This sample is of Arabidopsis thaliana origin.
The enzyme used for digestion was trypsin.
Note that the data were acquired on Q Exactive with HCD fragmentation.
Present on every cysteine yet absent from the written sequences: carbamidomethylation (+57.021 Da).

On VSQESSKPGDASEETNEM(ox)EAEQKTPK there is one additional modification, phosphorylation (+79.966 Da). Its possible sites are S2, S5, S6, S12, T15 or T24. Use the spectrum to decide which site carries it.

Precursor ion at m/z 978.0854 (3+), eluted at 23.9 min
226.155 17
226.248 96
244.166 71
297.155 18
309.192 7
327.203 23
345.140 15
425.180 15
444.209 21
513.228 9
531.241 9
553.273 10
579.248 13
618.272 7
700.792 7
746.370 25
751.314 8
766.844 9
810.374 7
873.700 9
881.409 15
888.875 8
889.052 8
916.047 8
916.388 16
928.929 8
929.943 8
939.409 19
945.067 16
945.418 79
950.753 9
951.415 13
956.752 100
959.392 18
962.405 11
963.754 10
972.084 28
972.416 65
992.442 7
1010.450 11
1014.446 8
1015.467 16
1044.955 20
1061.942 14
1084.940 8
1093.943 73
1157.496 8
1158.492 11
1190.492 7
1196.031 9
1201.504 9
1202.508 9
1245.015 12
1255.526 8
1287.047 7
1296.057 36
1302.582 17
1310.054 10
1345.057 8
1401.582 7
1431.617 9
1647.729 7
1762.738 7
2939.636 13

Modification site T24, peptide VSQESSKPGDASEETNEM(ox)EAEQKT(ph)PK. Ion(s) y3 at 425.180, y7 at 881.409 and b20++ at 1061.942: match for T24, no match for T15. The fragment evidence, y3 at 425.180, y7 at 881.409 and b20++ at 1061.942, agrees with T24 but not with S12. Modification at T24 explains b7 at 746.370, y16++ at 959.392 and y19++ at 1093.943; modification at S6 does not.

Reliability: confident, 99%
Peak identities: 226.155: y2-H2O; 244.166: y2; 297.155: b3-H2O; 327.203: y3-H3PO4; 345.140: internal-SQE; 425.180: y3; 444.209: b4; 513.228: b5-H2O; 531.241: b5; 553.273: y4; 579.248: y9++; 618.272: b6; 700.792: y11++; 746.370: b7; 751.314: y12++; 766.844: b15++; 810.374: y6; 881.409: y7; 916.047: y24+++; 916.388: y24+++ iso1; 945.067: y25+++; 945.418: precursor-H3PO4+++; 956.752: precursor-CH4SO+++; 959.392: y16++; 972.084: precursor-H2O+++; 972.416: precursor-NH3+++; 992.442: y8-H2O; 1010.450: y8; 1015.467: b10; 1044.955: y19-H3PO4++; 1061.942: b20++; 1084.940: y19-H2O++; 1093.943: y19++; 1157.496: y9; 1158.492: y9 iso1; 1190.492: b22++; 1196.031: y22-H3PO4++; 1201.504: y21++; 1245.015: y22++; 1296.057: b24-H3PO4++; 1302.582: b13; 1345.057: b24++; 1431.617: b14